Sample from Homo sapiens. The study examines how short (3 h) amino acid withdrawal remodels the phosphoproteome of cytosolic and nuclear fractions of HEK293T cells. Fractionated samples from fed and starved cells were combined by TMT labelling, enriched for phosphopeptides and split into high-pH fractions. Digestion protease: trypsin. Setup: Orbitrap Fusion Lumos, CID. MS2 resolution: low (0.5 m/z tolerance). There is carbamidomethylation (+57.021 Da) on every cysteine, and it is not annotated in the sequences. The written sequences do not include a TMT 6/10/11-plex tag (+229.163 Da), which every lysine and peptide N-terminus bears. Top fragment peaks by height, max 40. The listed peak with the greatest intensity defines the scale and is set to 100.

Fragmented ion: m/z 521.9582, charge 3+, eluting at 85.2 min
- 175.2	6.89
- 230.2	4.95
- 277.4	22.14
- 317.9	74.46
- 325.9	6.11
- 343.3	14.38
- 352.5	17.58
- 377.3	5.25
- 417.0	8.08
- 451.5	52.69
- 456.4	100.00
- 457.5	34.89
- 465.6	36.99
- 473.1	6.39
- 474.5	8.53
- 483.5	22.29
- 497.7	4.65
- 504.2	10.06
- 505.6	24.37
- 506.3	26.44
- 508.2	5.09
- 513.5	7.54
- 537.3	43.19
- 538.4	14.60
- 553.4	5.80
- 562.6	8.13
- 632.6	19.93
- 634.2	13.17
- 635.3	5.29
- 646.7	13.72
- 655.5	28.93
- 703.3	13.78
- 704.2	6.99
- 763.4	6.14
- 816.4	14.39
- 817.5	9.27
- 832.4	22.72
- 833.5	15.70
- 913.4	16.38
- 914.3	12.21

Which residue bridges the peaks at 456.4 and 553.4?
A residue mass of 97.1, that of proline (P), matches the observed gap of 97.0.

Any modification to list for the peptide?
Yes, the peptide bears phosphorylation on S6.

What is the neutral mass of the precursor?
M = (m/z − 1.00728) × 3 = 1562.853 Da.

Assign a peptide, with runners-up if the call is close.
ILPPLS[+79.9663]PPQHR [99%]

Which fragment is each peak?
456.4 is b2+ | 317.9 is y5++ | 537.3 is y4+ | 465.6 is b7-H3PO4++ or b6++ | 457.5 is b2+ 13C | 506.3 is y8++ | 277.4 is b3++ | 352.5 is y6-H3PO4++ | 538.4 is y4+ 13C | 343.3 is b1+ | 703.3 is y6-H3PO4+ | 646.7 is b10-H3PO4++ | 634.2 is y5+ | 562.6 is y10-H3PO4++ or b8++ | 417.0 is b6-H3PO4++ | 704.2 is y6-H3PO4+ 13C | 175.2 is y1+ | 763.4 is b5+ | 325.9 is b4++ | 553.4 is b3+ | 635.3 is y5+ 13C

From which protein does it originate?
Centrosome-associated protein ALMS1 (ALMS1, Q8TCU4), residues 87 to 97.

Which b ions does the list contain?
b1, b2, b3, b4 and b5.